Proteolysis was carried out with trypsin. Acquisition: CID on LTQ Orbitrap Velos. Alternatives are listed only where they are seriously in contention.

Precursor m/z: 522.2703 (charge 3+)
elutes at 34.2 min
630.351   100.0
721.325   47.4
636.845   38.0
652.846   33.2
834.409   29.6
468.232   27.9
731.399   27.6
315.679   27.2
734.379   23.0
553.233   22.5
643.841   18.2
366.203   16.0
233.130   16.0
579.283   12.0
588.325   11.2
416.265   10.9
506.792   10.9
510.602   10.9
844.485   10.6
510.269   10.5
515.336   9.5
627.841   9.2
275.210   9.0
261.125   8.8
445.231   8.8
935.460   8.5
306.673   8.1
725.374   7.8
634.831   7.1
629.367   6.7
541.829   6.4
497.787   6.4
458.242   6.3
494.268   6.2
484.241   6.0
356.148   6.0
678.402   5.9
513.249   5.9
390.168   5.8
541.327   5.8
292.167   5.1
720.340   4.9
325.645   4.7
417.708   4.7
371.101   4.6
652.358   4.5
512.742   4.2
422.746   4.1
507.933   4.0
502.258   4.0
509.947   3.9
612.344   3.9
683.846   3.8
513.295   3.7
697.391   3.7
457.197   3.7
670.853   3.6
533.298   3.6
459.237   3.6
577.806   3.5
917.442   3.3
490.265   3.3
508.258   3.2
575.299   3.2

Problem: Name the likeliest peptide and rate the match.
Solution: PYQ[+0.9840]YPALTPEQ[+0.9840]KK [0.99]

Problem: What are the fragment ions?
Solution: y2 = 275.210 | y4 = 533.298 | y5 = 630.351 | y5++ = 315.679 | y6 = 731.399 | y6++ = 366.203 | y7 = 844.485 | y7++ = 422.746 | y9++ = 506.792 | y10++ = 588.325 | y11++ = 652.846 | y12++ = 734.379 | b2 = 261.125 | b3 = 390.168 | b4 = 553.233 | b6 = 721.325 | b7 = 834.409 | b8 = 935.460 | y5-H2O = 612.344 | y5-H2O++ = 306.673 | y9-H2O++ = 497.787 | y11-H2O++ = 643.841 | y12-H2O++ = 725.374 | b8-H2O = 917.442 | a2 = 233.130 | int(PEQ[+0.9840]) = 356.148 | int(TPEQ[+0.9840]) = 457.197 | int(PEQ[+0.9840]K) = 484.241

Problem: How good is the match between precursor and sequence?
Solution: The m/z calculates to 522.2680, so the error is +4.5 ppm.

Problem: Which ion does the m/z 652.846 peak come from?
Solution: m/z: 652.846 | Ion: y11++ | Description: the last 11 residues (QYPALTPEQKK), charge 2+